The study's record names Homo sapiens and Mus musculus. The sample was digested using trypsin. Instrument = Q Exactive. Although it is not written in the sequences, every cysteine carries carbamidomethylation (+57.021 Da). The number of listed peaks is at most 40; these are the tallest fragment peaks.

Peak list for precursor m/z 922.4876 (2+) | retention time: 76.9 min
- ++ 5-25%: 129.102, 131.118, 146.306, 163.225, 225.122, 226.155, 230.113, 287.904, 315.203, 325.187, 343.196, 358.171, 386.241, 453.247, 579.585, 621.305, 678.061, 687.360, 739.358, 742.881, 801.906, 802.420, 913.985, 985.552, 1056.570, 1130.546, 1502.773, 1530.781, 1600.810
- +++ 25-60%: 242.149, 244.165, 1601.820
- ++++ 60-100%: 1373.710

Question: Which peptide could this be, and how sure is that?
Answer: IQTQPGYANTLRDAAPK (99%)

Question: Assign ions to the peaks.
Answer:
129.102 → y(1)-H2O
225.122 → b(2)-NH3
226.155 → y(2)-H2O
230.113 → internal QT
242.149 → b(2)
244.165 → y(2)
315.203 → y(3)
325.187 → b(3)-H2O
343.196 → b(3)
358.171 → internal QTQ
386.241 → y(4)
453.247 → b(4)-H2O
687.360 → y(13)(2+)
742.881 → y(14)-NH3(2+)
801.906 → y(15)(2+)
913.985 → precursor-NH3(2+)
985.552 → y(9)
1056.570 → y(10)
1373.710 → y(13)
1600.810 → b(15)
1601.820 → b(15) 13C

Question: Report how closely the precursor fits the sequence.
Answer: The error is +1.0 ppm, given a calculated m/z of 922.4867.